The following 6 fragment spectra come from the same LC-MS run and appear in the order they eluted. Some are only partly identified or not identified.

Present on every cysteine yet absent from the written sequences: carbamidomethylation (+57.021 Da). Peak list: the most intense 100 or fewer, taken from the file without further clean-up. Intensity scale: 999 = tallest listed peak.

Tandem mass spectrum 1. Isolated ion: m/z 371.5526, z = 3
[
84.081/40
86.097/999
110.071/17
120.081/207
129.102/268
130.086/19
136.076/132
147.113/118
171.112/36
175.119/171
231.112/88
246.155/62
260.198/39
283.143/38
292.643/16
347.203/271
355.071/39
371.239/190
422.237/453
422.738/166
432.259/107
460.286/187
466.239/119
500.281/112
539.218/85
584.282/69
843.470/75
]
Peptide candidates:
#1 LGVPSRNEIK 99%
Intensity explained: 58%
Order not shown by the fragments: P4-E8
Matched peaks: 86.097 (imm(L/I)) | 422.237 (y7++) | 129.102 (y1-H2O+) | 422.738 (y7++ isotope) | 147.113 (y1+) | 500.281 (y9++) | 843.470 (y7+) | 584.282 (int(PSRNE)) | 84.081 (imm(K-NH3)) | 260.198 (y2+) | 171.112 (b2+) | 130.086 (y1-NH3+)

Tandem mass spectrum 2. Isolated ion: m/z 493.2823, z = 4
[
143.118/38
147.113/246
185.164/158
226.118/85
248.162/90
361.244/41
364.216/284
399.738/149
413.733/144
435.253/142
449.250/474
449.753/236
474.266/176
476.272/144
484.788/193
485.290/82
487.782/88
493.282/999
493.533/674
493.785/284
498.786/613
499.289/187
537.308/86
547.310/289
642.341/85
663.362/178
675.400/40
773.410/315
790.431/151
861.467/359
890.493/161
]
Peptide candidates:
#1 MRKPELAAVIADKADLTK 99%
Intensity explained: 77%
Order not shown by the fragments: M1-E5, L6-A7
Matched peaks: 493.282 (precursor++++) | 493.533 (precursor++++ isotope) | 498.786 (b9++) | 449.250 (b8++) | 861.467 (y8+) | 773.410 (y7-NH3+) | 547.310 (y5+) | 493.785 (precursor++++ 2nd isotope) | 147.113 (y1+) | 449.753 (b8++ isotope) | 499.289 (b9++ isotope) | 790.431 (y7+) | 413.733 (b7++) | 476.272 (y4+) | 248.162 (y2+) | 487.782 (y9++) | 537.308 (y10++) | 642.341 (b5+) | 361.244 (y3+) | 675.400 (y6+)

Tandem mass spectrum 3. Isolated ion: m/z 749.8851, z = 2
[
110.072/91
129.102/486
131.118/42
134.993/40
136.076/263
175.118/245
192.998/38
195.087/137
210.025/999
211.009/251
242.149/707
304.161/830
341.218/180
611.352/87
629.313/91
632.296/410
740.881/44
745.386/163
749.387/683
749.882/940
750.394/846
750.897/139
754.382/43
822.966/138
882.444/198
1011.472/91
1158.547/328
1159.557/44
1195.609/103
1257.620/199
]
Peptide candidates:
#1 LQVFEHLGGVDER 99%
Intensity explained: 53%
Order not shown by the fragments: L1-Q2, G8-D11
Matched peaks: 749.882 (precursor++) | 304.161 (y2+) | 242.149 (b2+) | 632.296 (y6+) | 1158.547 (y10+) | 175.118 (y1+) | 1257.620 (y11+) | 882.444 (y8+) | 341.218 (b3+) | 745.386 (y7+) | 1195.609 (b11+) | 1011.472 (y9+) | 629.313 (y11++) | 110.072 (imm(H)) | 1159.557 (y10+ isotope) | 740.881 (precursor-H2O++) | 754.382 (b6+)

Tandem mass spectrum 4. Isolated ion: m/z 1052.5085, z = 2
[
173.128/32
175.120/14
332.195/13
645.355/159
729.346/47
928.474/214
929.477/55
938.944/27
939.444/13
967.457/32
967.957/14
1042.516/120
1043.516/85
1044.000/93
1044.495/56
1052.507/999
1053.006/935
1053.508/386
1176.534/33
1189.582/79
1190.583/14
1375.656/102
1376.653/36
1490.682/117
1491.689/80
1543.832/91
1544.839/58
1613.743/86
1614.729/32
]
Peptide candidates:
#1 VASNGGKDWFNPADVEIER 45%
#2 VASNGGKDWFNPADVELER 45%
The sequence fits with Ile and with Leu.
Matched peaks for the first candidate: 1052.507 (precursor++) | 1053.006 (precursor++ isotope) | 1053.508 (precursor++ 2nd isotope) | 928.474 (y8+) | 645.355 (y5+) | 1042.516 (y9+) | 1490.682 (y12+) | 1375.656 (y11+) | 1044.000 (precursor-NH3++) | 1043.516 (y9+ isotope) | 1491.689 (y12+ isotope) | 1189.582 (y10+) | 1044.495 (precursor-NH3++ isotope) | 929.477 (y8+ isotope) | 729.346 (b8+) | 1376.653 (y11+ isotope) | 1176.534 (b11+) | 967.457 (y17++) | 175.120 (y1+) | 1190.583 (y10+ isotope) | 967.957 (y17++ isotope)

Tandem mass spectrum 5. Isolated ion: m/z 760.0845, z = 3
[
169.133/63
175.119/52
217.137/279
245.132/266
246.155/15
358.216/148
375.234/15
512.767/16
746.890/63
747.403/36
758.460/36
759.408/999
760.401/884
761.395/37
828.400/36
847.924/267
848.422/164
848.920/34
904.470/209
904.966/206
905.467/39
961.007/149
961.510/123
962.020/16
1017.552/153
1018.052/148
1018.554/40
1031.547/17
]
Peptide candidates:
#1 MILLISDLHLQEERPDISR 90%
Intensity explained: 52%
Order not shown by the fragments: M1-I2, S6-D7, L8-D16, I17-S18
Matched peaks: 217.137 (a2+) | 847.924 (y14++) | 245.132 (b2+) | 904.470 (y15++) | 904.966 (y15++ isotope) | 848.422 (y14++ isotope) | 1017.552 (y17++) | 961.007 (y16++) | 1018.052 (y17++ isotope) | 358.216 (b3+) | 961.510 (y16++ isotope) | 746.890 (y12++) | 175.119 (y1+) | 1018.554 (y17++ 2nd isotope) | 905.467 (y15++ 2nd isotope) | 848.920 (y14++ 2nd isotope) | 375.234 (y3+)

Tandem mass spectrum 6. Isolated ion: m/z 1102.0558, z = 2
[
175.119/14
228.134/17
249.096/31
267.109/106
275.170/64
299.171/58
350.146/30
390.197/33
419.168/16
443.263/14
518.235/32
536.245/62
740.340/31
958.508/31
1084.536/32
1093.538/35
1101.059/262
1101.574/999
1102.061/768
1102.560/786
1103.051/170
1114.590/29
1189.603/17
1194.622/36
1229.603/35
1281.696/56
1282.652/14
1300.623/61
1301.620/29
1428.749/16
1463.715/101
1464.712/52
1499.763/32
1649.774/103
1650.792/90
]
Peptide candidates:
#1 LFENEAAFSHVLELNVDGAK 65%
#2 LFENEAAFSHVIELNVDGAK 25%
The sequence fits with Ile and with Leu.
Matched peaks for the first candidate: 275.170 (y3+) | 1281.696 (y12+) | 1194.622 (y11+) | 1093.538 (precursor-NH3++) | 390.197 (b3+) | 1499.763 (y14+) | 958.508 (y9+) | 1428.749 (y13+)

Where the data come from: Sample species: Pseudomonas putida KT2440. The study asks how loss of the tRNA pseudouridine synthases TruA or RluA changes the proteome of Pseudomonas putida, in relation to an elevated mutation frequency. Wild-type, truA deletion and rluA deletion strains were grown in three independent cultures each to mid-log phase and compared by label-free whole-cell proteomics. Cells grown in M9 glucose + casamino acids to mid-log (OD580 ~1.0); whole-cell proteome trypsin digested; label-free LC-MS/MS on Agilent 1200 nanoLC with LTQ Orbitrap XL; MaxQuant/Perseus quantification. Recorded for this sample: strain: PaW85 (KT2440 isogenic); material: whole cells; genotype: rluA deletion; medium: M9 glucose + casamino acids; time: mid-log phase. The digestion used trypsin. Spectra were acquired on LTQ Orbitrap XL.